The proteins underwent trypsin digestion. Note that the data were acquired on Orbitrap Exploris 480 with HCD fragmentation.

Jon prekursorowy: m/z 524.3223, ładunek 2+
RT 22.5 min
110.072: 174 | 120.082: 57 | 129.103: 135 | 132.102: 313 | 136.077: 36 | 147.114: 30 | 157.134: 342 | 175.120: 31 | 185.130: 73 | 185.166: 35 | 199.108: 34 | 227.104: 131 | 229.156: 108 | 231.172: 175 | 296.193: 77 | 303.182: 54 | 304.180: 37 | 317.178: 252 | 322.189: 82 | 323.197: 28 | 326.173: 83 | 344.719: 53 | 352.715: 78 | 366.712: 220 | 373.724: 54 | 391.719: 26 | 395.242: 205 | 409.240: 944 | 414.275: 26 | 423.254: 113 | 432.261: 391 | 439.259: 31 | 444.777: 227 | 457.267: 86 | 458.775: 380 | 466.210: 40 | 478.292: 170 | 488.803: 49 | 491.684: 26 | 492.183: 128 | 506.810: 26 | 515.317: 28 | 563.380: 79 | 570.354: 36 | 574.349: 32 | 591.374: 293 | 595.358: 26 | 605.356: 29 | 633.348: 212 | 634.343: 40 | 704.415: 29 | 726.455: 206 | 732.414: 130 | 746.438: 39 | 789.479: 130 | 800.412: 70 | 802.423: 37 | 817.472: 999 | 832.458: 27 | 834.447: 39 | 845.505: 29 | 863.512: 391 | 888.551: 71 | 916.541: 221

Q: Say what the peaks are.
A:
m/z 110.072: imm. H
m/z 132.102: y1
m/z 157.134: a2
m/z 185.130: b2
m/z 199.108: int. PE-CO
m/z 227.104: int. PE
m/z 231.172: y2
m/z 296.193: b5^2
m/z 304.180: b3-H2O
m/z 322.189: b3
m/z 326.173: int. PEV
m/z 344.719: b6^2
m/z 409.240: b7^2
m/z 423.254: y7-H2O^2
m/z 432.261: y7^2
m/z 439.259: y4-H2O
m/z 457.267: y4
m/z 458.775: b8^2
m/z 478.292: b4
m/z 488.803: y8^2
m/z 515.317: p-H2O^2
m/z 563.380: a5
m/z 570.354: y5
m/z 574.349: b5-NH3
m/z 591.374: b5
m/z 726.455: y6
m/z 789.479: a7
m/z 817.472: b7
m/z 845.505: y7-H2O
m/z 863.512: y7
m/z 888.551: a8
m/z 916.541: b8

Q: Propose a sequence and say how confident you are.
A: ALHRLPEVL
Posterior probability: 99%

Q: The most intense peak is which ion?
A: What appears at m/z 817.472 is b7, namely the first 7 residues (ALHRLPE), charge 1+.

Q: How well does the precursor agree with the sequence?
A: Computed m/z 524.3191, giving +6.1 ppm error.

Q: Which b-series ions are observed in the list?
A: b2, b3, b4, b5, b6, b7 and b8.